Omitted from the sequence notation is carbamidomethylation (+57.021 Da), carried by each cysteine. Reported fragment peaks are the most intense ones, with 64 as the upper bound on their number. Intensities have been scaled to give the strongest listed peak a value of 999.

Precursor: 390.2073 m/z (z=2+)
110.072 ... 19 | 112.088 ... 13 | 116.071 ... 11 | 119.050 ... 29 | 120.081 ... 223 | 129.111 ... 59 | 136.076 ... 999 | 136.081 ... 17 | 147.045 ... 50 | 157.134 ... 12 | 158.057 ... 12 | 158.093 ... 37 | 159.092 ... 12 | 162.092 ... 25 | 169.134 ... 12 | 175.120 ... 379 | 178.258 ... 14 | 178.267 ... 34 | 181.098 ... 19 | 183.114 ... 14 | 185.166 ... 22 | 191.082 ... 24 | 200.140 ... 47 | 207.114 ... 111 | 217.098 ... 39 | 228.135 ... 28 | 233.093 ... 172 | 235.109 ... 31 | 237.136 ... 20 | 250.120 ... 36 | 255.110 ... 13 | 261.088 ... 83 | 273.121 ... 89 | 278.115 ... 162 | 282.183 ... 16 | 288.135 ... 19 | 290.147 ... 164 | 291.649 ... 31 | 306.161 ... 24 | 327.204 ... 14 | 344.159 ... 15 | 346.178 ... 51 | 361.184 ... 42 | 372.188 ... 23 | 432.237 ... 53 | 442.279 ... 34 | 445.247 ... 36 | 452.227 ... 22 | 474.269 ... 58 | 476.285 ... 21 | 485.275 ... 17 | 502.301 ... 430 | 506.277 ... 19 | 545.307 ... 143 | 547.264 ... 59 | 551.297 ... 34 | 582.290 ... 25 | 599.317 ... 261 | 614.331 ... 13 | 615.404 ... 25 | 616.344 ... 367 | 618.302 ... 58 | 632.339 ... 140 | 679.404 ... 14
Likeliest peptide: FSALADR, 99%
PTMs: none
Formula: C34H54N10O11
Precursor mass error: +3.5 ppm
Intensity explained: 30%
Bond coverage: 6 of 6
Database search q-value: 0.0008
Protein match: DNA replication and repair protein RecF (recF, B3PXG8)
Location: 355-361
Species: Rhizobium etli
Ion assignments: {"imm R-NH3": 112.088, "imm F": 120.081, "y1-NH3": 158.093, "y1": 175.120, "a2": 207.114, "b2-H2O": 217.098, "b2": 235.109, "y2-NH3": 273.121, "b3-H2O": 288.135, "y2": 290.147, "y3-NH3": 344.159, "y3": 361.184, "y4": 474.269, "y5": 545.307, "y6-H2O": 614.331, "y6": 632.339}

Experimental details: The sample comes from Rhizobium etli CFN 42. Experimental condition: strain: CFN42; material: bacteroids from root nodules; setting: symbiosis with Phaseolus vulgaris; time: 18 days post-inoculation. Proteins were cut into peptides with trypsin. Mass spectrometer LTQ, fragmentation HCD.